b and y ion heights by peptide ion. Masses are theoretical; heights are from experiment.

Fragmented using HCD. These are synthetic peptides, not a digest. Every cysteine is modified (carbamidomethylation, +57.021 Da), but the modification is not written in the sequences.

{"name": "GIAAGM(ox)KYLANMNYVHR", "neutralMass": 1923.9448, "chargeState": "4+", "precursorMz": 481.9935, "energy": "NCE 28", "MZ": [171.113, 175.119, 206.127, 242.150, 312.178, 344.680, 410.200, 411.246, 467.222, 502.740, 538.262, 559.282, 561.941, 574.310, 584.285, 585.620, 640.814, 688.353, 704.861, 806.890, 807.394, 819.393, 933.436, 1004.473], "intensity": [73, 40, 3, 24, 41, 6, 19, 65, 29, 24, 33, 20, 35, 79, 15, 65, 15, 100, 24, 24, 25, 33, 26, 11], "assignment": ["b(2)", "y(1)", "y(3)++", "b(3)", "y(2)", "y(5)++", "y(6)++", "y(3)", "y(7)++", "y(8)++", "y(13)+++", "y(9)++", "y(14)+++", "y(4)", "b(16)+++", "y(15)+++", "y(10)++", "y(5)", "y(11)++", "y(13)++", "b(15)++", "y(6)", "y(7)", "y(8)"]}

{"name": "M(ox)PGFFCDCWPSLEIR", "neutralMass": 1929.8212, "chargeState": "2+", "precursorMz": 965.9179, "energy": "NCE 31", "MZ": [175.119, 245.095, 288.203, 302.117, 417.246, 449.185, 530.330, 596.254, 617.362, 714.414, 892.400, 900.494, 1060.524, 1175.551, 1335.582, 1482.650, 1629.719, 1686.740, 1783.793], "intensity": [13, 18, 22, 9, 11, 9, 2, 4, 10, 100, 21, 20, 31, 24, 38, 35, 11, 9, 1], "assignment": ["y(1)", "b(2)", "y(2)", "b(3)", "y(3)", "b(4)", "y(4)", "b(5)", "y(5)", "y(6)", "y(14)++", "y(7)", "y(8)", "y(9)", "y(10)", "y(11)", "y(12)", "y(13)", "y(14)"]}

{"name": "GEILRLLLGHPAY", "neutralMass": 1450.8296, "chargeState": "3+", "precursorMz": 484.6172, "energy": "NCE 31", "MZ": [182.081, 187.071, 253.118, 285.174, 300.155, 329.171, 341.716, 350.171, 487.230, 520.306, 544.251, 569.341, 576.848, 633.390, 635.885, 657.336, 682.425, 770.420, 795.509, 883.504, 965.614], "intensity": [9, 49, 7, 5, 8, 3, 4, 100, 4, 11, 16, 20, 53, 84, 1, 31, 21, 4, 8, 2, 2], "assignment": ["y(1)", "b(2)", "y(2)", "b(5)++", "b(3)", "y(6)++", "b(6)++", "y(3)", "y(4)", "y(9)++", "y(5)", "b(5)", "y(10)++", "y(11)++", "b(12)++", "y(6)", "b(6)", "y(7)", "b(7)", "y(8)", "b(9)"]}

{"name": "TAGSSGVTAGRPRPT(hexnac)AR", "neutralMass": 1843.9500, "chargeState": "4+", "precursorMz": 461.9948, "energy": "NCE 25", "MZ": [173.092, 481.267, 510.278, 539.289, 558.296, 581.975, 648.344], "intensity": [8, 2, 6, 8, 100, 21, 1], "assignment": ["b(2)", "y(12)+++", "y(13)+++", "y(14)+++", "y(15)+++", "y(16)+++", "b(14)++"]}

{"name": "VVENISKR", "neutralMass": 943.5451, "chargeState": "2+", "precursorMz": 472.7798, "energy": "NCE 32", "MZ": [175.119, 199.144, 373.711, 390.246, 423.246, 503.330, 617.373, 746.416, 845.484], "intensity": [43, 21, 14, 14, 27, 47, 41, 100, 22], "assignment": ["y(1)", "b(2)", "y(6)++", "y(3)", "y(7)++", "y(4)", "y(5)", "y(6)", "y(7)"]}

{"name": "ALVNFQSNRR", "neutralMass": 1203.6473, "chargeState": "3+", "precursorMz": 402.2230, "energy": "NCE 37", "MZ": [175.119, 185.128, 266.651, 330.680, 331.220, 404.215, 461.236, 510.770, 532.295, 567.312, 660.354, 807.422, 921.465], "intensity": [79, 42, 4, 9, 3, 34, 81, 100, 11, 12, 7, 5, 3], "assignment": ["y(1)", "b(2)", "y(4)++", "y(5)++", "y(2)", "y(6)++", "y(7)++", "y(8)++", "y(4)", "y(9)++", "y(5)", "y(6)", "y(7)"]}

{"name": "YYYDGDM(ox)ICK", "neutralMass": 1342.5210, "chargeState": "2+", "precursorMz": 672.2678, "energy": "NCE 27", "MZ": [147.113, 307.143, 327.134, 420.228, 490.197, 509.204, 567.263, 590.736, 605.224, 682.290, 739.311, 854.338, 1017.402, 1180.465], "intensity": [5, 14, 55, 4, 3, 8, 7, 4, 3, 3, 27, 41, 100, 12], "assignment": ["y(1)", "y(2)", "b(2)", "y(3)", "b(3)", "y(8)++", "y(4)", "y(9)++", "b(4)", "y(5)", "y(6)", "y(7)", "y(8)", "y(9)"]}

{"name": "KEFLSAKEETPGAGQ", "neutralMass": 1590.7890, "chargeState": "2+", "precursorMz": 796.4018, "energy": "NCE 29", "MZ": [147.076, 204.098, 258.145, 275.135, 332.156, 405.213, 429.209, 518.297, 530.257, 582.301, 605.329, 630.827, 659.338, 676.366, 694.856, 723.367, 804.461, 916.437, 933.504, 987.474, 1062.547, 1074.506, 1163.594, 1187.590, 1317.668, 1334.659, 1388.706, 1445.727], "intensity": [14, 15, 8, 5, 3, 7, 100, 10, 13, 2, 4, 2, 4, 8, 14, 9, 6, 5, 3, 4, 7, 9, 23, 3, 2, 4, 2, 1], "assignment": ["y(1)", "y(2)", "b(2)", "y(3)", "y(4)", "b(3)", "y(5)", "b(4)", "y(6)", "b(10)++", "b(5)", "b(11)++", "b(12)++", "b(6)", "b(13)++", "b(14)++", "b(7)", "y(9)", "b(8)", "y(10)", "b(9)", "y(11)", "b(10)", "y(12)", "b(12)", "y(13)", "b(13)", "b(14)"]}

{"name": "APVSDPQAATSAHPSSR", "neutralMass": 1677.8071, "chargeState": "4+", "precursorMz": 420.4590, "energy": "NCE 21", "MZ": [169.097, 223.622, 268.166, 292.151, 327.670, 349.183, 355.198, 371.186, 403.871, 421.709, 442.213, 446.236, 457.228, 470.225, 471.224, 492.746, 567.277, 583.295, 654.332, 695.336, 741.364], "intensity": [21, 17, 13, 15, 2, 4, 4, 11, 26, 28, 4, 49, 28, 100, 23, 47, 6, 13, 4, 28, 2], "assignment": ["b(2)", "y(4)++", "b(3)", "y(5)++", "y(6)++", "y(3)", "b(4)", "y(7)++", "y(12)+++", "y(8)++", "y(13)+++", "y(4)", "y(9)++", "b(5)", "y(14)+++", "y(10)++", "b(6)", "y(5)", "y(6)", "b(7)", "y(7)"]}

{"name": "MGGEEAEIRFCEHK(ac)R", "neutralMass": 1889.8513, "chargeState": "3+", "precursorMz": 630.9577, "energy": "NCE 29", "MZ": [175.119, 189.069, 246.091, 375.133, 482.283, 537.767, 594.309, 658.830, 694.349, 758.870, 823.391, 851.902, 880.413], "intensity": [2, 6, 4, 2, 2, 2, 9, 7, 21, 23, 7, 35, 100], "assignment": ["y(1)", "b(2)", "b(3)", "b(4)", "y(3)", "y(7)++", "y(8)++", "y(9)++", "y(10)++", "y(11)++", "y(12)++", "y(13)++", "y(14)++"]}

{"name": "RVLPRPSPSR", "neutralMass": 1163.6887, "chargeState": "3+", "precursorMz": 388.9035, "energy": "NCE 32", "MZ": [175.119, 180.106, 256.177, 262.151, 272.148, 311.711, 359.204, 369.261, 398.725, 403.753, 446.236, 455.267, 466.314, 495.796, 504.801, 543.289], "intensity": [49, 2, 16, 3, 9, 31, 37, 54, 19, 30, 19, 34, 5, 19, 62, 100], "assignment": ["y(1)", "y(3)++", "b(2)", "y(2)", "y(5)++", "b(5)++", "y(3)", "b(3)", "y(7)++", "b(7)++", "y(4)", "y(8)++", "b(4)", "b(9)++", "y(9)++", "y(5)"]}

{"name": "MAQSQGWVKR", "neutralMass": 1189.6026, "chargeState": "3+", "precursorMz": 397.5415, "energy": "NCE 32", "MZ": [175.119, 201.645, 203.085, 294.684, 303.214, 323.195, 331.143, 387.224, 402.282, 430.741, 494.770, 530.288, 588.362, 645.383, 773.442, 860.474], "intensity": [75, 3, 15, 4, 34, 13, 3, 4, 48, 24, 4, 13, 26, 100, 32, 86], "assignment": ["y(1)", "y(3)++", "b(2)", "y(4)++", "y(2)", "y(5)++", "b(3)", "y(6)++", "y(3)", "y(7)++", "y(8)++", "y(9)++", "y(4)", "y(5)", "y(6)", "y(7)"]}

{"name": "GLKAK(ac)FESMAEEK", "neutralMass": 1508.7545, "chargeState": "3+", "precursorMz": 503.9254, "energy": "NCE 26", "MZ": [147.113, 171.113, 270.679, 276.155, 299.208, 304.141, 344.213, 347.657, 370.245, 405.198, 408.734, 452.250, 476.235, 485.713, 540.350, 570.766, 607.276, 670.332, 687.419, 694.308, 816.461, 823.350, 903.493, 970.419], "intensity": [5, 10, 14, 17, 2, 5, 10, 5, 10, 10, 8, 8, 54, 4, 57, 2, 34, 45, 32, 100, 10, 27, 9, 9], "assignment": ["y(1)", "b(2)", "b(5)++", "y(2)", "b(3)", "y(5)++", "b(6)++", "y(6)++", "b(4)", "y(3)", "b(7)++", "b(8)++", "y(4)", "y(8)++", "b(5)", "y(9)++", "y(5)", "y(11)++", "b(6)", "y(6)", "b(7)", "y(7)", "b(8)", "y(8)"]}